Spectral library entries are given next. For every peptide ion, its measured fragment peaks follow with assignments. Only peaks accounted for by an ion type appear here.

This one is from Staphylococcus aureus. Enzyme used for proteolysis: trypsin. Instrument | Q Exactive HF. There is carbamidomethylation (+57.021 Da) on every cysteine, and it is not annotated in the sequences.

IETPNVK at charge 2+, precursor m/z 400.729
70.066|10 "imm P"; 72.081|7 "imm V"; 74.061|2 "imm T";
84.045|3 "imm E-H2O"; 84.081|5 "imm K-NH3"; 86.097|100 "imm L/I";
87.056|5 "imm N"; 102.055|6 "imm E"; 129.103|9 "y1-H2O";
130.087|4 "y1-NH3"; 147.113|9 "y1"; 171.113|3 "TP-CO internal";
184.108|2 "PN-CO internal"; 186.124|3 "NV-CO internal"; 199.108|5 "TP internal";
212.103|19 "PN internal"; 214.119|1 "NV internal"; 215.139|20 "a2";
228.171|2 "y2-H2O"; 243.134|9 "b2"; 246.182|7 "y2";
295.140|2 "TPN-H2O internal"; 311.172|8 "PNV internal"; 313.151|4 "TPN internal";
343.198|3 "y3-NH3"; 360.224|4 "y3"; 412.220|3 "TPNV internal";
440.251|2 "y4-NH3"; 457.277|16 "y4"; 540.315|2 "y5-H2O";
558.325|5 "y5"; 669.359|1 "y6-H2O"; 687.366|1 "y6"
Confidence in the match: almost certain, 99%

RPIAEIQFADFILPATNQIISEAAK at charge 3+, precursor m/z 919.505
201.087|5 "AE internal"; 201.124|7 "y2-NH3"; 211.144|8 "PI internal";
242.150|6 "IQ internal"; 243.109|5 "NQ internal"; 270.145|6 "PAT internal";
289.187|5 "y3"; 334.140|18 "FAD internal"; 356.194|8 "NQI internal";
384.187|5 "PATN internal"; 404.738|9 "b7(2+)"; 418.229|5 "y4";
478.272|14 "b8(2+)"; 505.262|12 "y5"; 512.247|14 "PATNQ internal";
513.791|8 "b9(2+)"; 567.325|14 "b5"; 571.304|24 "b10(2+)";
613.328|6 "y12-NH3(2+)"; 618.346|15 "y6"; 621.839|10 "y12(2+)";
625.331|14 "PATNQI internal"; 680.409|17 "b6"; 731.431|9 "y7";
808.469|39 "b7"; 955.540|6 "b8"; 973.537|8 "y9";
1026.578|8 "b9"; 1074.582|11 "y10"; 1124.577|7 "b10-NH3";
1141.601|100 "b10"; 1145.625|7 "y11"; 1224.660|5 "y12-H2O";
1225.653|7 "y12-NH3"; 1242.669|71 "y12"; 1288.670|42 "b11";
1355.753|13 "y13"; 1373.759|14 "a12"; 1401.754|15 "b12";
1486.841|16 "a13"; 1514.834|16 "b13"
Confidence in the match: almost certain, 99%

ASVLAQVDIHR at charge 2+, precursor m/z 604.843
84.045|16 "imm Q-NH3"; 86.097|100 "imm L/I"; 101.072|12 "imm Q";
110.072|28 "imm H"; 158.093|12 "y1-NH3"; 159.077|12 "b2";
175.119|49 "y1"; 240.135|37 "b3-H2O"; 258.145|13 "b3";
425.262|23 "y3"; 540.291|10 "y4"; 639.358|12 "y5";
767.416|16 "y6"; 838.454|32 "y7"; 951.538|12 "y8"
Confidence in the match: almost certain, 99%

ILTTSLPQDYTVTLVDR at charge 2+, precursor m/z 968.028
175.119|18 "y1"; 199.181|17 "a2"; 227.175|17 "b2";
284.161|52 "TSL-H2O internal"; 296.197|14 "VTL-H2O internal"; 302.171|22 "TSL internal";
310.212|6 "b3-H2O"; 314.208|6 "VTL internal"; 328.223|7 "b3";
341.146|9 "PQD internal"; 403.217|5 "LTTS internal"; 415.255|11 "TVTL internal";
498.293|9 "b5-H2O"; 502.295|5 "y4"; 603.346|8 "y5";
653.836|4 "y11(2+)"; 803.461|6 "y7"; 1081.553|10 "y9";
1209.611|4 "y10"; 1306.665|100 "y11"; 1419.748|8 "y12";
1506.780|8 "y13"
Confidence in the match: almost certain, 99%